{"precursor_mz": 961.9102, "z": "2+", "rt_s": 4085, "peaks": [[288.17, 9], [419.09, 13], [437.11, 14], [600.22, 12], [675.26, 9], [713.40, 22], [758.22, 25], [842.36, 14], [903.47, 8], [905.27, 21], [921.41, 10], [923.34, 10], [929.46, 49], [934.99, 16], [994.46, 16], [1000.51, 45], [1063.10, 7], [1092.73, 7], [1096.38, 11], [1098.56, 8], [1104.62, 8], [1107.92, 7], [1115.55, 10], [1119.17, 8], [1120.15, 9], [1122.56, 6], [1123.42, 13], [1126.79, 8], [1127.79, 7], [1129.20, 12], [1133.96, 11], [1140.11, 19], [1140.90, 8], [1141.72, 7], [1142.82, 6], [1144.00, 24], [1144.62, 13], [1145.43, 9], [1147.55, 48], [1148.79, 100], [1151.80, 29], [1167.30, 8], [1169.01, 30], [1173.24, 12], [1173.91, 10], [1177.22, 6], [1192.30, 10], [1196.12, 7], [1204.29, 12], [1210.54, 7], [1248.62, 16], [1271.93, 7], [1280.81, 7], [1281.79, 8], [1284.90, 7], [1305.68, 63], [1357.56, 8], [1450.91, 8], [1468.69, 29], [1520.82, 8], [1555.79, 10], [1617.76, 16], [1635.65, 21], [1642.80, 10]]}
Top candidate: (+27.99)-HDSSYGTFASEFYDLR
Chance of being right: 0.65
Runners-up: HDS(+27.99)SYGTFASEFYDLR (0.15)
The site of the modification is ambiguous.
Neutral mass: 1921.806 Da
Fragment assignments, taking the likeliest candidate: 288.17: y2, 437.11: b4-18, 600.22: b5-18, 675.26: b6, 713.40: y5, 758.22: b7-18, 842.36: y6, 905.27: b8-18, 923.34: b8, 929.46: y7, 994.46: b9, 1000.51: y8, 1147.55: y9, 1210.54: b11, 1248.62: y10, 1305.68: y11, 1357.56: b12, 1468.69: y12, 1555.79: y13, 1635.65: b14, 1642.80: y14

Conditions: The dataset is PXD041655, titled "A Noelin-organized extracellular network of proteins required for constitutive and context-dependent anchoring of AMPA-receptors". The study's record names Mus musculus and Rattus norvegicus. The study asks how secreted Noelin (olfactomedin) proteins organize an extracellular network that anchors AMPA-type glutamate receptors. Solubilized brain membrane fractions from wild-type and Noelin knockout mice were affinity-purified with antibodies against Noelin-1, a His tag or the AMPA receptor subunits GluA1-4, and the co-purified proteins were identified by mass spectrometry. The sample: method: Orbitrap Elite, nanoLC-MS/MS, CID top-10, positive; genotype: wild type; treatment: affinity purification with anti-GluA1-4 antibody mix. The digest was prepared with trypsin. Fragment ions were generated by CID. Fragments were measured at unit resolution, so match them within 0.5 m/z.